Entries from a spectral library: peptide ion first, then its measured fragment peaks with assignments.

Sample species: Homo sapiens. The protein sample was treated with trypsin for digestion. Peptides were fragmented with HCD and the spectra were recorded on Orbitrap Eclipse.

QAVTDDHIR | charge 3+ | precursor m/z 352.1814
(83.060 94)
(84.044 356) immonium Q-NH3
(84.080 423)
(86.060 35)
(86.096 515) immonium L/I
(88.039 64) immonium D
(101.059 68)
(101.070 68) a1
(102.054 84)
(110.071 1000) immonium H
(110.080 41)
(112.087 30) immonium R-NH3
(115.086 42)
(116.070 48)
(120.080 93)
(128.107 51)
(129.065 96)
(129.102 302)
(130.050 29)
(130.086 199)
(136.075 180)
(143.117 105)
(147.112 192)
(151.593 177)
(151.606 68)
(151.615 64)
(154.097 136)
(155.081 156)
(158.092 78) y1-NH3
(159.076 37)
(159.112 54)
(164.118 30)
(166.061 118)
(171.076 47)
(171.112 32)
(173.128 58)
(175.118 299) y1
(176.120 34) y1 M+1
(178.133 63)
(181.577 40)
(181.597 83)
(182.092 126) b2-H2O
(183.112 38)
(187.143 32)
(199.108 33)
(201.123 30)
(203.133 49)
(209.141 37)
(212.139 106)
(213.135 86) y3^2+
(215.139 89)
(220.108 70)
(223.155 198)
(225.099 31)
(227.103 36)
(237.134 202)
(244.166 33)
(249.097 30)
(251.150 491)
(251.629 153)
(251.659 33)
(253.093 64)
(258.145 84)
(270.648 103) y4^2+
(276.161 61)
(285.816 52) y7^3+
(288.203 172) y2
(290.161 342)
(307.656 38)
(312.171 70)
(316.177 51)
(324.203 42)
(328.162 101) y5^2+
(340.171 43)
(346.177 626) precursor-H2O^3+
(350.219 115)
(358.862 56)
(368.118 42) internal DDH
(369.198 46)
(369.681 46) y6-H2O^2+
(378.686 354) y6^2+
(387.188 118) internal AVTD
(396.729 56)
(397.227 70)
(405.198 60)
(407.241 32)
(408.235 29) y3-NH3
(420.739 58)
(425.261 151) y3
(428.220 83) y7^2+
(451.268 108)
(461.254 93)
(466.232 45)
(470.257 107)
(497.236 49) b5-H2O
(502.251 130)
(519.260 50)
(540.289 94) y4
(655.321 96) y5
(756.365 77) y6
Match confidence: 99%

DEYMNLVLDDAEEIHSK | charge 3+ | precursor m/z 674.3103
(108.946 43)
(110.071 188) immonium H
(120.081 279)
(129.102 166) y1-H2O
(130.086 96) y1-NH3
(136.076 398) immonium Y
(142.820 47)
(147.112 100) y1
(157.134 95)
(169.133 77)
(171.148 67)
(173.129 77)
(175.119 130)
(177.788 58)
(181.061 106)
(181.588 1000)
(182.368 51)
(185.166 85)
(187.143 89)
(197.127 111)
(199.071 68)
(199.181 97)
(200.139 169)
(201.123 101)
(211.143 95)
(215.140 72)
(217.082 397) a2
(225.098 93) internal HS
(226.119 75)
(227.102 63)
(245.077 445) b2
(267.114 81)
(302.376 75)
(315.320 80)
(327.203 89) internal NLV
(371.204 167) y3
(408.137 142) b3
(409.153 98) internal YMN
(554.329 94)
(582.802 91)
(627.091 73)
(628.312 104) y11^2+
(649.363 74)
(666.879 157)
(668.305 99) precursor-H2O^3+
(668.650 163)
(669.326 115)
(742.378 93) y6
(807.400 294) y14^2+
(848.414 261)
(888.929 435) y15^2+
(1039.224 121)
(1043.470 165) y9
(1156.540 176) y10
Match confidence: 99%

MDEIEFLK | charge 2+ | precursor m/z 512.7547
(84.044 154) immonium E-H2O
(84.080 219) immonium K-NH3
(86.096 1000) immonium L/I
(88.038 48) immonium D
(101.070 68)
(102.054 114) immonium E
(104.052 375) immonium M
(110.070 218)
(120.080 505) immonium F
(129.101 249) y1-H2O
(129.291 52)
(130.085 169) y1-NH3
(134.060 41)
(136.075 183)
(142.122 152)
(143.117 67)
(147.112 283) y1
(155.117 81)
(157.095 46)
(158.092 49)
(159.112 48)
(170.527 41)
(173.128 64)
(174.058 50)
(175.118 142)
(181.059 47)
(181.595 411)
(183.111 54)
(183.148 162)
(185.165 90)
(187.107 52)
(187.144 50)
(197.127 98)
(199.179 114)
(200.138 356)
(201.068 97)
(201.121 108)
(211.143 95)
(213.086 43)
(215.137 216)
(219.079 145) a2
(227.174 70)
(228.133 111)
(241.187 49)
(243.133 112)
(245.076 158)
(247.073 291) b2
(260.196 138) y2
(268.166 78)
(269.184 44)
(276.133 63)
(286.143 46)
(358.156 50) internal DEI
(376.115 93) b3
(383.227 54)
(404.215 49)
(407.264 90) y3
(437.211 72)
(487.199 54) internal DEIE
(494.261 75)
(503.753 72)
(507.754 63)
(536.305 120) y4
(550.294 68)
(645.366 90)
(649.391 117) y5
(655.867 211)
(681.354 70)
(683.361 94)
(712.397 90)
(761.356 46)
(761.559 117)
(761.764 81)
(761.949 70)
(764.036 45)
(765.165 171)
(765.351 97)
(778.430 253) y6
(795.437 132)
(796.441 334)
(815.465 138)
(893.457 384) y7
Match confidence: 99%

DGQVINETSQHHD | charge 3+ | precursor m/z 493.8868
(101.070 211) immonium Q
(101.077 48)
(102.055 59) immonium E
(110.071 502) immonium H
(119.081 187)
(120.080 81)
(127.050 117) y2-H2O^2+
(127.086 61)
(129.065 86)
(129.102 257)
(130.086 127)
(136.075 151)
(145.060 170) a2
(147.112 164)
(155.045 54) b2-H2O
(155.081 104)
(158.091 60) internal GQ-CO
(169.060 70)
(172.071 216)
(173.055 256) b2
(173.128 74)
(175.118 224)
(181.581 87)
(181.601 47)
(183.112 202)
(185.092 66)
(185.164 260) internal VI-CO
(186.087 134) internal GQ
(187.070 62)
(190.081 169)
(195.076 125)
(200.138 72) internal QV-CO
(201.122 70)
(204.134 48)
(212.102 120)
(213.159 74) internal VI
(216.097 99) internal SQ
(226.081 85) internal NE-H2O
(228.133 155) internal QV
(230.113 318)
(238.082 55)
(244.092 100) internal NE
(249.159 77)
(253.093 57) y2-H2O
(257.124 75)
(258.100 51)
(266.078 59)
(271.103 298) y2
(275.125 89) internal HH
(283.103 259) b3-H2O
(289.161 53)
(301.114 397) b3
(337.152 60)
(355.184 76)
(356.194 47)
(357.248 48)
(362.654 55) y6^2+
(382.174 55) b4-H2O
(394.147 50)
(400.183 158) b4
(402.246 151)
(408.163 167) y3
(414.216 72)
(430.535 64)
(436.536 102) y11^3+
(437.210 73)
(475.688 51) y8-NH3^2+
(482.209 81)
(484.197 380) y8^2+
(484.707 199)
(485.252 118)
(487.550 46)
(487.884 176) precursor-H2O^3+
(488.214 342) precursor-NH3^3+
(501.313 137)
(532.222 69) y9-NH3^2+
(540.739 779) y9^2+
(572.348 229)
(586.295 89)
(590.273 1000) y10^2+
(623.252 211) y5
(645.789 87) y11-NH3^2+
(646.282 52)
(654.304 95) y11^2+
(654.804 100) y11^2+ M+1
(658.326 97)
(687.806 101)
(700.411 82)
(724.303 195) y6
(733.337 46)
(757.431 817)
(786.382 53)
(834.358 50)
(835.340 58) y7-H2O
(853.348 100) y7
(854.337 68)
(873.418 81)
(950.364 75) y8-NH3
(967.383 266) y8
(978.353 46)
Match confidence: 99%

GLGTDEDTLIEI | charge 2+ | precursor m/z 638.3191
(97.008 19)
(101.070 23)
(101.082 20)
(102.055 110) immonium E
(110.071 297)
(120.081 388)
(129.065 39)
(129.102 87)
(130.087 51)
(131.081 36)
(132.102 362) y1
(136.075 168)
(136.085 30)
(136.301 28)
(141.065 36)
(143.118 171) a2
(145.879 27)
(147.112 74)
(159.077 67)
(159.091 53)
(171.112 54) b2
(171.149 58)
(173.129 43)
(175.119 59)
(181.587 492)
(181.606 35)
(183.114 33)
(183.149 41)
(185.164 65)
(187.144 63)
(197.128 403)
(199.145 57)
(199.180 339)
(209.105 41)
(213.160 47)
(214.100 53)
(215.139 82)
(217.081 67)
(227.175 281)
(228.136 42) b3
(242.095 40)
(243.134 1000) y2-H2O
(245.075 49)
(257.076 36)
(261.145 331) y2
(272.166 40)
(319.108 40)
(326.244 76)
(328.116 53)
(341.217 41)
(374.230 81) y3
(425.308 61)
(443.145 54)
(444.213 40) b5
(508.249 107)
(524.785 46)
(566.283 47)
(572.773 141)
(573.272 149)
(659.354 49)
(687.359 211)
(743.379 58)
(771.309 79) b8-H2O
(774.391 52)
(789.328 125) b8
(811.934 63)
(850.421 211)
(866.400 65)
(884.399 173) b9-H2O
(902.409 241) b9
(949.484 136)
(997.482 168) b10-H2O
(1015.495 482) b10
(1048.545 62)
(1144.536 311) b11
Match confidence: 99%